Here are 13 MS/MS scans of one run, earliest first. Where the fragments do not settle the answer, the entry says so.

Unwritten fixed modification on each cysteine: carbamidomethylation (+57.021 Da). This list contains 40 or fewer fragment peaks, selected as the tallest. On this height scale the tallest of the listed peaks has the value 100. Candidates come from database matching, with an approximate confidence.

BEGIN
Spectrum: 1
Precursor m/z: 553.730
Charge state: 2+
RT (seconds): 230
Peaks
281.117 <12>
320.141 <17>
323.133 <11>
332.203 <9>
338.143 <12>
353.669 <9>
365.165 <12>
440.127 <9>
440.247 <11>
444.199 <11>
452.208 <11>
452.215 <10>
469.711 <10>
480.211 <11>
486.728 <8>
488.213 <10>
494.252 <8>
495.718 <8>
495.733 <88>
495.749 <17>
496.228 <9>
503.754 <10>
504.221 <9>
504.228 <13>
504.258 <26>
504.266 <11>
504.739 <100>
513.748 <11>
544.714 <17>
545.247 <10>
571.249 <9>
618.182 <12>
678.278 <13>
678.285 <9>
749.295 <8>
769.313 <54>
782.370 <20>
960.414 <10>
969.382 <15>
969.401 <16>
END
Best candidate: HAEPSSS[Phospho]PSK
Match confidence: 40%
Could also be: HAEPS[Phospho]SSPSK, probability 20%; HAEPSS[Phospho]SPSK, probability 20%; HAEPSSSPS[Phospho]K, probability 15%
Localization is not certain.
What each peak is (best match):
ion	m/z
y7+	769.313
y9+ +AE	969.401
b3+ +HAE	338.143
b3-H2O+	320.141
b5-H2O+	504.221
b7-H3PO4+	678.285
precursor-H3PO4++	504.739
precursor-H2O++	544.714

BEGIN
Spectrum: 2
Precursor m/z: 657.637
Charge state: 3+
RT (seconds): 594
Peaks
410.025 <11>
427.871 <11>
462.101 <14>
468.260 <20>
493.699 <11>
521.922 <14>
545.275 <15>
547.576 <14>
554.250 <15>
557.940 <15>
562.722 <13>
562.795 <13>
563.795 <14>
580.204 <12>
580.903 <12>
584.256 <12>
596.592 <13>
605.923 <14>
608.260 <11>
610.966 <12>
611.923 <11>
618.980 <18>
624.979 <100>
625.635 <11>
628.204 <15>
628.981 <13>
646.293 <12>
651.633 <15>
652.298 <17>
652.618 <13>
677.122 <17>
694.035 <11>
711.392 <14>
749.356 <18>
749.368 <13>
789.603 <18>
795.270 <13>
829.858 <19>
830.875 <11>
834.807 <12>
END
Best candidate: ALQHTES[Phospho]PSETNKPHSK
Match confidence: 75%
Could also be: ALQHTESPS[Phospho]ETNKPHSK, probability 5%; ALQHTESPSET[Phospho]NKPHSK, probability 5%; other, probability 15%
Localization is not certain.
What each peak is (best match):
ion	m/z
y4+	468.260
y10++	562.795
y11++ +S[Phospho]	646.293
y14++ +HTE	829.858
b7-H3PO4+	749.356
precursor-H3PO4+++	624.979
precursor-H2O+++	651.633

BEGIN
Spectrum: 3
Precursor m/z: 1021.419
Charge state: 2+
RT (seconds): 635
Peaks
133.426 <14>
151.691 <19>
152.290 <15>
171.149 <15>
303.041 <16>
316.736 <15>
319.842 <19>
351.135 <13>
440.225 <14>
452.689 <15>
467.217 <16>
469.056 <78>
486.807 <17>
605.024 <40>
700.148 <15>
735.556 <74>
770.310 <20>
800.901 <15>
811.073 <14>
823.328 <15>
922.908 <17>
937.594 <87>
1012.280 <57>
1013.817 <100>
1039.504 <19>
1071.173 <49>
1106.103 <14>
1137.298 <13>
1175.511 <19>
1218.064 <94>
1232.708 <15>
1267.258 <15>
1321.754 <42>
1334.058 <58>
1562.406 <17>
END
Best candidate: LDVFQSY[Phospho]QSATHEQT[Phospho]K
Match confidence: 30%
Could also be: LDVFQS[Phospho]YQSATHEQT[Phospho]K, probability 10%; LDVFQSYQS[Phospho]ATHEQT[Phospho]K, probability 5%; other, probability 55%
Localization is not certain.
What each peak is (best match):
ion	m/z
y6+	823.328

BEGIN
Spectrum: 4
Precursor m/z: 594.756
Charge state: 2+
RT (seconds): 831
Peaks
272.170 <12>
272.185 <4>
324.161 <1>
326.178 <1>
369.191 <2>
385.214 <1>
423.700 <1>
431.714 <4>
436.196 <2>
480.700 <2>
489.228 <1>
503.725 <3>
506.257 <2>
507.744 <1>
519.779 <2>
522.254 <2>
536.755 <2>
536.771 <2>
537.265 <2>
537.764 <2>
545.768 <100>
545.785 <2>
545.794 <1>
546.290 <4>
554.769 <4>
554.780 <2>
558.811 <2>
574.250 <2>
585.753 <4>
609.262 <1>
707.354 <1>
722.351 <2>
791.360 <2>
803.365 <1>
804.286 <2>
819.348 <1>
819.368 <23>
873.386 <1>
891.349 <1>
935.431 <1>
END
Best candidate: IDRDSYS[Phospho]PR
Match confidence: 90%
Could also be: n/a
What each peak is:
ion	m/z
y2+ +PR	272.170
y6+	804.286
y7++ +R	480.700
b3+ +IDR	385.214
y7-H3PO4++	431.714
y8-H3PO4++	489.228
b7-H3PO4+	819.368
precursor-H3PO4++	545.768
precursor-H2O++	585.753

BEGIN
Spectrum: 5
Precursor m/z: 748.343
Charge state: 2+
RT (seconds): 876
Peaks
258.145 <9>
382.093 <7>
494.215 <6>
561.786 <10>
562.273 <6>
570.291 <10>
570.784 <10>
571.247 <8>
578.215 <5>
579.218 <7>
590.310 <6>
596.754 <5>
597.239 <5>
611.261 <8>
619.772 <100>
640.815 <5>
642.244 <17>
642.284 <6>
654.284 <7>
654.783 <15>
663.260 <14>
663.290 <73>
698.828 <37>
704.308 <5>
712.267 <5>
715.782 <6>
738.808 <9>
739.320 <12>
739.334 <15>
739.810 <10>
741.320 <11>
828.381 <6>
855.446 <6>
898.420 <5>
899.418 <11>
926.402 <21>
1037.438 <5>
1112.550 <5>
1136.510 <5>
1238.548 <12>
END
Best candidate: VASPSQGQVGSSS[Phospho]PK
Match confidence: 55%
Could also be: VASPSQGQVGSS[Phospho]SPK, probability 20%; VASPSQGQVGS[Phospho]SSPK, probability 15%
Localization is not certain.
What each peak is (best match):
ion	m/z
y6+	642.244
y7+ +V	741.320
y9+ +GQ	926.402
y11++ +SQ	571.247
y12+ +P	1238.548
y12++	619.772
y13++ +S	663.290
b3+ +VAS	258.145
b6+ +PSQ	570.291
y10-NH3+	1037.438
y12-H3PO4++	570.784
y12-NH3++	611.261
y13-H2O++	654.284
y13-NH3++	654.783
precursor-H2O++	739.334

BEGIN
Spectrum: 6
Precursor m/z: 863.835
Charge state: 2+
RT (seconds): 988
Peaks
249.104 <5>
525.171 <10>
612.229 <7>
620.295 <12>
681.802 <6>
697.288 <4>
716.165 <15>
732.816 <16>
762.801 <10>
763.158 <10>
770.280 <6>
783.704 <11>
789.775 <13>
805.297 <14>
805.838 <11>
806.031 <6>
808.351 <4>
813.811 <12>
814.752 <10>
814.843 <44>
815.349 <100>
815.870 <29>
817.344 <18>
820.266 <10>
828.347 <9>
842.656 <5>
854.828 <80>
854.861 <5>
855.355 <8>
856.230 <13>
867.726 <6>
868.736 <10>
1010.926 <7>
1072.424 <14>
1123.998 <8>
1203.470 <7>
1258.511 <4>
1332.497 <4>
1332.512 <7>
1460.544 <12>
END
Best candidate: EHQEMDEGSQS[Phospho]LEK
Match confidence: 50%
Could also be: EHQEMDEGS[Phospho]QSLEK, probability 40%
Localization is not certain.
What each peak is (best match):
ion	m/z
y7+	828.347
y9+ +DE	1072.424
y10+ +M	1203.470
y11+ +E	1332.497
y12+ +Q	1460.544
b6+	770.280
y12-H3PO4++	681.802
precursor-H3PO4++	814.843
precursor-H2O++	854.828

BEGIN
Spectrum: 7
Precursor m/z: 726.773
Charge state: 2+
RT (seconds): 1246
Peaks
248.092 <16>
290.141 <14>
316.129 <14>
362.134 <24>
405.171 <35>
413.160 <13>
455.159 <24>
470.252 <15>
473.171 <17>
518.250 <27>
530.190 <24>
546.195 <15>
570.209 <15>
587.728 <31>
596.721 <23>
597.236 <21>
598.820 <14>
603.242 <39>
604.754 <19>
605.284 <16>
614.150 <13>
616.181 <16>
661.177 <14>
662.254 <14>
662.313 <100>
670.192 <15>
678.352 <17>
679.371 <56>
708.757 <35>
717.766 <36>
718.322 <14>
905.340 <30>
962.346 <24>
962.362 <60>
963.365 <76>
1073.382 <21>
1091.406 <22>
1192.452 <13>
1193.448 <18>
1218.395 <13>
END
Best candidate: EMTEGY[Phospho]GSLDDR
Match confidence: 99%
Could also be: n/a
What each peak is:
ion	m/z
y2+ +DR	290.141
y3+ +D	405.171
y4+ +L	518.250
y5+ +S	605.284
y6+ +G	662.313
y7+ +Y[Phospho]	905.340
y8+ +G	962.362
y9+ +E	1091.406
y9++	546.195
y10+ +T	1192.452
y10++	596.721
y11++ +M	662.254
b3+ +EMT	362.134
y9-H2O+	1073.382
y10-H2O++	587.728
b4-H2O+	473.171
b5-H2O+	530.190
precursor-H2O++	717.766
y10+ iso1	1193.448

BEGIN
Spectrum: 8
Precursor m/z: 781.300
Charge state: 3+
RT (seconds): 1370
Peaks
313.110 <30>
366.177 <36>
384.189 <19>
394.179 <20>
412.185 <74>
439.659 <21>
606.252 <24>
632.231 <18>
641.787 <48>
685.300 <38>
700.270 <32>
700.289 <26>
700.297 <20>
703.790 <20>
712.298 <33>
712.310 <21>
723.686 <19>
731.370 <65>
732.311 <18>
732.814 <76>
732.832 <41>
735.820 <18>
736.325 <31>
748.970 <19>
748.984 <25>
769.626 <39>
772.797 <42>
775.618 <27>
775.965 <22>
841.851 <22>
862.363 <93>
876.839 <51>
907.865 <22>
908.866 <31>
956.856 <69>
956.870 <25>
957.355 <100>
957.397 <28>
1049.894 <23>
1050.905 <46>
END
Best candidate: ENSVCS[Phospho]DTSESSAAEFDDRR
Match confidence: 85%
Could also be: other, probability 15%
What each peak is:
ion	m/z
y11++	641.787
y12++ +S	685.300
y13++ +T	735.820
y15++ +S[Phospho]D	876.839
y16++ +C	956.856
y18++ +SV	1049.894
y18+++	700.270
y16-H3PO4++	907.865
y17-H3PO4++	957.397
b3-H2O+	313.110
b4-H2O+	412.185
precursor-NH3+++	775.618
y13++ iso1	736.325
y16++ iso1	957.355

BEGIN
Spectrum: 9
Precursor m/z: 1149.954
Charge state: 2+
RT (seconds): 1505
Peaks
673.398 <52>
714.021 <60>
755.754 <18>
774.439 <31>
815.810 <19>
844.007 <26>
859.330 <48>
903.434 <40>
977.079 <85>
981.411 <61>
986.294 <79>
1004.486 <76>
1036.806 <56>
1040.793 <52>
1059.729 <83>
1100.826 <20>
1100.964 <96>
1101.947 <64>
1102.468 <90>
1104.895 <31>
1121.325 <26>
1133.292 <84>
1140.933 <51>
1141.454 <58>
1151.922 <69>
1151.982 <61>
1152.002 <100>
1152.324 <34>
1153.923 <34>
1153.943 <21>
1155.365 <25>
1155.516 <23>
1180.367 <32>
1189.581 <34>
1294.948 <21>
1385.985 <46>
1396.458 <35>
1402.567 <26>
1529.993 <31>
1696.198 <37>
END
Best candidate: YFDNKDDDS[Phospho]DTETSNDLPK
Match confidence: 50%
Could also be: DTKDNYCIIS[Phospho]SSEESELDN, probability 5%; other, probability 45%
What each peak is (best match):
ion	m/z
y8+	903.434
y9+ +T	1004.486
b9+	1180.367
b11+ +DT	1396.458
precursor-H3PO4++	1100.964
precursor-H2O++	1140.933
precursor-NH3++	1141.454

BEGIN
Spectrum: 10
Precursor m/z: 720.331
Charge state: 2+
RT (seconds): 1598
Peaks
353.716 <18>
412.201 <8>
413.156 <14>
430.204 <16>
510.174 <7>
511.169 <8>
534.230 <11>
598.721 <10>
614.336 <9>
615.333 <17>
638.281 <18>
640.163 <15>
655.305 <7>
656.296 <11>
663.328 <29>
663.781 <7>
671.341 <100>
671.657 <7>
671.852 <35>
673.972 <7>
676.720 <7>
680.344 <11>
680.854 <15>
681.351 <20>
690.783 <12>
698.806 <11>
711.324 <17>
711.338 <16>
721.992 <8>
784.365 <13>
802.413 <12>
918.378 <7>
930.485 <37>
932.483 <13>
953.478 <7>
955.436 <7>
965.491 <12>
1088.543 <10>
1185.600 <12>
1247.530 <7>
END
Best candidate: DRAS[Phospho]PESLDLTR
Match confidence: 50%
Could also be: DRASPES[Phospho]LDLTR, probability 5%; other, probability 45%
Localization is not certain.
What each peak is (best match):
ion	m/z
y8+	930.485
b4+	510.174
b4-H3PO4+	412.201
b6-H3PO4+	638.281
b8-H2O+	918.378
b11-H2O+	1247.530
precursor-H3PO4++	671.341
precursor-H2O++	711.324

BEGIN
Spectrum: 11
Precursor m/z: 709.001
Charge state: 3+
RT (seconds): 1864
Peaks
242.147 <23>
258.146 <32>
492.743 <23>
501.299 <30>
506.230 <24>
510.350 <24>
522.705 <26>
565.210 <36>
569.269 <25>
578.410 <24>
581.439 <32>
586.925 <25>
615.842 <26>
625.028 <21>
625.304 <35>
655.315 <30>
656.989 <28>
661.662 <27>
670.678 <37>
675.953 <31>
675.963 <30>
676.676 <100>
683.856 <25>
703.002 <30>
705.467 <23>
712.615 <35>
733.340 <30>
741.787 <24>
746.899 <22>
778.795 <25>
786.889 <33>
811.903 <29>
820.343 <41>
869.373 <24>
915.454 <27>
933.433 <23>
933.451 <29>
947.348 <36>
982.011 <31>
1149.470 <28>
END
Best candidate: YPTEGISHVTS[Phospho]PSSDVIQK
Match confidence: 35%
Could also be: YPTEGISHVTSPS[Phospho]SDVIQK, probability 10%; YPTEGISHVT[Phospho]SPSSDVIQK, probability 5%; other, probability 50%
Localization is not certain.
What each peak is (best match):
ion	m/z
b9++	492.743
b16++	869.373
y2-NH3+	258.146
y13-H3PO4++	683.856
precursor-H2O+++	703.002

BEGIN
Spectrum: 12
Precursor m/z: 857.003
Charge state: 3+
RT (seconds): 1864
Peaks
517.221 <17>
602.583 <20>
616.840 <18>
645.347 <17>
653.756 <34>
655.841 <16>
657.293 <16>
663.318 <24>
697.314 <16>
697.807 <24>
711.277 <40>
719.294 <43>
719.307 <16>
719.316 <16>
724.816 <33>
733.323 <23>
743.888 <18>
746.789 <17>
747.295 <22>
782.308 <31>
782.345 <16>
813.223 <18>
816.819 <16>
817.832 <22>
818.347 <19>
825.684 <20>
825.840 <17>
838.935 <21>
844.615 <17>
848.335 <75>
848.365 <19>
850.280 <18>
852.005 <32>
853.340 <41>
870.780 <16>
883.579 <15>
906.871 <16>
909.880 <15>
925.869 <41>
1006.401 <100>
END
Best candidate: TATCHSSSS[Phospho]PPIDAASAEPY[Phospho]GFR
Match confidence: 40%
Could also be: T[Phospho]ATCHSSSSPPIDAASAEPY[Phospho]GFR, probability 15%; TATCHSSS[Phospho]SPPIDAASAEPY[Phospho]GFR, probability 15%; TATCHS[Phospho]SSSPPIDAASAEPY[Phospho]GFR, probability 10%; other, probability 20%
Localization is not certain.
What each peak is (best match):
ion	m/z
y5+	719.294
y6+ +E	848.335
y8+ +SA	1006.401
b12++	653.756
b13++ +D	711.277
b14++ +A	746.789
b15++ +A	782.308
b16++ +S	825.840
b18++ +AE	925.869
b14-H3PO4++	697.807
b15-H3PO4++	733.323
b16-H2O++	816.819
b14++ iso1	747.295

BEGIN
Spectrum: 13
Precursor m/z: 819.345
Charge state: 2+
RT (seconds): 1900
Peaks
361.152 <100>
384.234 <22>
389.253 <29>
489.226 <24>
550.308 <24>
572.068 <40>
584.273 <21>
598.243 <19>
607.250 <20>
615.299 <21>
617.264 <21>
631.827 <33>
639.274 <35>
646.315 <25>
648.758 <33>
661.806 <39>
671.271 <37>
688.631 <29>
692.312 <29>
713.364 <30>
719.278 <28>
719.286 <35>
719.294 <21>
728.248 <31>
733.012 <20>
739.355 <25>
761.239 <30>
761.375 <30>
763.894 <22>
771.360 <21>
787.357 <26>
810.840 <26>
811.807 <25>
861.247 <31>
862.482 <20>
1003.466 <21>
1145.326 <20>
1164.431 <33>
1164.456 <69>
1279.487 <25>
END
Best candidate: SLCIGATY[Phospho]DVTDSR
Match confidence: 70%
Could also be: SLCIGAT[Phospho]YDVTDSR, probability 15%
Localization is not certain.
What each peak is (best match):
ion	m/z
y6+	692.312
y10+	1164.456
y11++ +I	639.274
y12++ +C	719.286
b3+ +SLC	361.152
precursor-NH3++	810.840

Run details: Sampled organism(s): Homo sapiens. Sample conditions: strain: HEK293T; material: cell lysate; extract: TiO2 phosphopeptide enrichment. The proteins had been digested by trypsin.